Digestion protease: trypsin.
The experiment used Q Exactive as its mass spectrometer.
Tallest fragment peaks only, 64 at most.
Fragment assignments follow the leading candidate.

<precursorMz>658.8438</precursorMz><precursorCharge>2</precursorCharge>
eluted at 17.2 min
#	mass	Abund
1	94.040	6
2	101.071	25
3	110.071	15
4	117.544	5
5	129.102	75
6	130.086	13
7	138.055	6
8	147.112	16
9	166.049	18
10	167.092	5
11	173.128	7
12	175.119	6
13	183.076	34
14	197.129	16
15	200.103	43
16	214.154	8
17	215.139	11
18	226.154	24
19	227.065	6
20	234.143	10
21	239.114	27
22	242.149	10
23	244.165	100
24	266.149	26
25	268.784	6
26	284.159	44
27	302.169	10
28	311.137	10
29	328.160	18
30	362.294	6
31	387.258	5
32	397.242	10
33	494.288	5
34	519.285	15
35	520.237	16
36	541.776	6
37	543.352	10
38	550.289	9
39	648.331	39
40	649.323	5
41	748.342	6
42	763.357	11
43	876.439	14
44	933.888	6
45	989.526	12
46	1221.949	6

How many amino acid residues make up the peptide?
It contains 11 residues.

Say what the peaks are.
y1	147.11
y2	234.14
y4	519.29
y5	648.33
y6	763.36
y7	876.44
y8	989.53
b2	200.10
b3	328.16
y1-H2O	129.10
y1-NH3	130.09
y9-H2O²⁺	550.29
b2-NH3	183.08
b3-NH3	311.14
immonium Q	101.07

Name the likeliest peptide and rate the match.
1. AQQLLDERESK - 99%

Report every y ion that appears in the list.
y1, y2, y4, y5, y6, y7 and y8.